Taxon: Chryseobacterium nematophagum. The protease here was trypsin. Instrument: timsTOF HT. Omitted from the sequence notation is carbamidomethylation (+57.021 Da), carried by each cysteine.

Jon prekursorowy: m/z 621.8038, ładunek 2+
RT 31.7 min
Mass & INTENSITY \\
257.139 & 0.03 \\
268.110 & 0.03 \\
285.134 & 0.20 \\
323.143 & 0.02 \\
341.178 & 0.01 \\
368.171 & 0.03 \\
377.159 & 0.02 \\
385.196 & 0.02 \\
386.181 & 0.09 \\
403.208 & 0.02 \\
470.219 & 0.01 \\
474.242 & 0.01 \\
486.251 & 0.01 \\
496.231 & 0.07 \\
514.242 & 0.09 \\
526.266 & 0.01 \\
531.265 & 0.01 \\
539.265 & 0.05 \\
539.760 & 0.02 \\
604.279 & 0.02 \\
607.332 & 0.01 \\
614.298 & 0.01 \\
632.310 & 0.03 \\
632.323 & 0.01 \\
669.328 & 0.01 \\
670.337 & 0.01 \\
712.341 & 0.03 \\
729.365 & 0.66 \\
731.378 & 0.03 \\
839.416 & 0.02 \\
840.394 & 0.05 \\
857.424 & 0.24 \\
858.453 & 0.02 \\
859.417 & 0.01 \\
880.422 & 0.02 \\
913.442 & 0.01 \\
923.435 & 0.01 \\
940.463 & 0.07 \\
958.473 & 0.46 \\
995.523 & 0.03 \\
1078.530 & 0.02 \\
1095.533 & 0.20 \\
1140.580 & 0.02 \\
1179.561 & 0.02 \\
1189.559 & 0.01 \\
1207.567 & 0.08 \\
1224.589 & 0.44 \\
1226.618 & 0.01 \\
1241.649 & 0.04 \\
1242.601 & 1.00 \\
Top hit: FHTQPTGNAGGR
Certainty: 99%
Other candidates: none close
PTMs: none | Formula: C52H79N19O17 | Error: +2.3 ppm | Explained intensity: 77% | Protein's organism: Chryseobacterium nematophagum | Observed mass: 1241.593 Da | Order not shown by the fragments: N8-R12
Fragment matches: y5 at 474.24; y6 at 531.27; y7 at 632.31; y8 at 729.37; y9 at 857.42; y10 at 958.47; y11 at 1095.53; b2 at 285.13; b3 at 386.18; b4 at 514.24; b6 at 712.34; y7-H2O at 614.30; y9-H2O at 839.42; y9-NH3 at 840.39; y10-H2O at 940.46; y11-H2O++ at 539.27; y11-NH3++ at 539.76; b3-H2O at 368.17; b4-H2O at 496.23; a2 at 257.14; precursor at 1242.60